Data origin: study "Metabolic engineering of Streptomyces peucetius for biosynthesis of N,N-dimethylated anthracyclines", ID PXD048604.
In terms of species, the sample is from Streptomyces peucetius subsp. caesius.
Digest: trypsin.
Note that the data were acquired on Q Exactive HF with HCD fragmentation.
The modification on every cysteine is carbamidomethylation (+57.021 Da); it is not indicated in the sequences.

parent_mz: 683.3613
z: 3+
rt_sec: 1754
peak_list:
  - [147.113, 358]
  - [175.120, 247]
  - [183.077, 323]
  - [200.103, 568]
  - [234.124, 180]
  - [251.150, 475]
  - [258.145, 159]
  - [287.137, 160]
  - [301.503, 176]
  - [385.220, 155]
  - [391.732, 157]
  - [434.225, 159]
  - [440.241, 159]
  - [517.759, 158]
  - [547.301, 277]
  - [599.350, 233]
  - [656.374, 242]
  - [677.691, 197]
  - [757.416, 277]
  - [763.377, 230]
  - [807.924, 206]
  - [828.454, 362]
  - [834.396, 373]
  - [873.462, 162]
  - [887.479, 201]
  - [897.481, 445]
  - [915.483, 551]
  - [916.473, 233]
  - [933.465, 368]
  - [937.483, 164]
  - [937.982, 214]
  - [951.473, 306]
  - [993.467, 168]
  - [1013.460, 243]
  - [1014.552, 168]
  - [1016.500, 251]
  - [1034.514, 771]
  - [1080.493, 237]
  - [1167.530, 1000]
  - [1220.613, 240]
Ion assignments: 147.113 -> y1, 434.225 -> y4, 834.396 -> y7, 933.465 -> y8, 1034.514 -> y9, 517.759 -> y9²⁺, 1220.613 -> y11, 385.220 -> b3, 599.350 -> b5, 656.374 -> b6, 757.416 -> b7, 828.454 -> b8, 915.483 -> b9, 1014.552 -> b10, 807.924 -> b15²⁺, 951.473 -> b18²⁺, 258.145 -> y2-H2O, 1016.500 -> y9-H2O, 897.481 -> b9-H2O, 677.691 -> precursor-NH3³⁺
Possible identities:
* IRDTIGTASVTVERDGTEK - 99%
Mods: none
Molecular formula: C84H146N26O33
Calculated monoisotopic mass: 2047.0546 Da
Share of listed intensity explained: 52%
Cleavages seen: 11 of 18
Source protein: Site-2 protease family protein (OGH68_26915, A0ABY6ICJ6)
Location: 215-233
Species: Streptomyces peucetius
Stretches of unproven order: I1-D3, T4-I5, E13-D15, G16-E18